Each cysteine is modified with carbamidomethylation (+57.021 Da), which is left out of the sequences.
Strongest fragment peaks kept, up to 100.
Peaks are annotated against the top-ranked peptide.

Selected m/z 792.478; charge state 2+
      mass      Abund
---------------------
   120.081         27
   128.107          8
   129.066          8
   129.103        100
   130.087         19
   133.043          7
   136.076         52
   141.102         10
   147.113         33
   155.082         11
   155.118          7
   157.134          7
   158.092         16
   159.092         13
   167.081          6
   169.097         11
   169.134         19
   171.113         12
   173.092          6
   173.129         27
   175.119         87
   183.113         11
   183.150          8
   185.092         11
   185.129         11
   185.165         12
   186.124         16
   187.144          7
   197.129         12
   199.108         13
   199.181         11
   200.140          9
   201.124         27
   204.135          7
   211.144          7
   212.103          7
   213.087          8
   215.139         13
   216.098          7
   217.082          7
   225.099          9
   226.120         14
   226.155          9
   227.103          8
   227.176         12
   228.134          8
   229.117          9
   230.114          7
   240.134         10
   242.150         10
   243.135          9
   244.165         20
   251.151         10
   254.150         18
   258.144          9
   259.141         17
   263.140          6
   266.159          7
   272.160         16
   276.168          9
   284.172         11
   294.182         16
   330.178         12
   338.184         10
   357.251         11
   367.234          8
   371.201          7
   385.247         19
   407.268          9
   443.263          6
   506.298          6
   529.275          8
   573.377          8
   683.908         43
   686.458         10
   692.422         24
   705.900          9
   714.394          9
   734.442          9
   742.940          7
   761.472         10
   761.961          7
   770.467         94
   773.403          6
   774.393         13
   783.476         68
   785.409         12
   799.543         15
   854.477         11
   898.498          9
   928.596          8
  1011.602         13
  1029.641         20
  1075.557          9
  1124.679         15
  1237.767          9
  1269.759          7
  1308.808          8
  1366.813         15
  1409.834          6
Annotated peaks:
158.092	y1-17
173.129	a2
175.119	y1
183.113	b2-18
201.124	b2
259.141	y2-17
276.168	y2
330.178	y3-17
443.263	y4-17
506.298	b9^2
573.377	y5
683.908	y12-17^2
686.458	y6
692.422	y12^2
734.442	y13-17^2
742.940	y13^2
783.476	p-18^2
785.409	b7
799.543	y7
898.498	b8
928.596	y8
1011.602	b9
1029.641	y9
1124.679	b10
1237.767	b11
1269.759	y11-17
1308.808	b12
1366.813	y12-17
1409.834	b13
Best hit: VTPTRTEIIILATR
Posterior probability: 0.99
Alternatives: none
Elemental formula: C70H126N20O21; Explained intensity: 35%; Bond coverage: 11 of 13; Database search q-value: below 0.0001; Organism: Homo sapiens; Observed mass: 1582.941 Da; Order not shown by the fragments: P3-R5

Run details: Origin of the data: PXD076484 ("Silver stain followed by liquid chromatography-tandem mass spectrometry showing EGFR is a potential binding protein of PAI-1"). Derived from Homo sapiens. Sample conditions: strain: Panc-1; material: pancreatic ductal adenocarcinoma cells; treatment: pull-down with bait Flag-PAI-1; extract: anti-Flag immunoprecipitate. The protein sample was treated with trypsin for digestion. Mass spectrometer: Q Exactive Plus. Fragmentation method: HCD.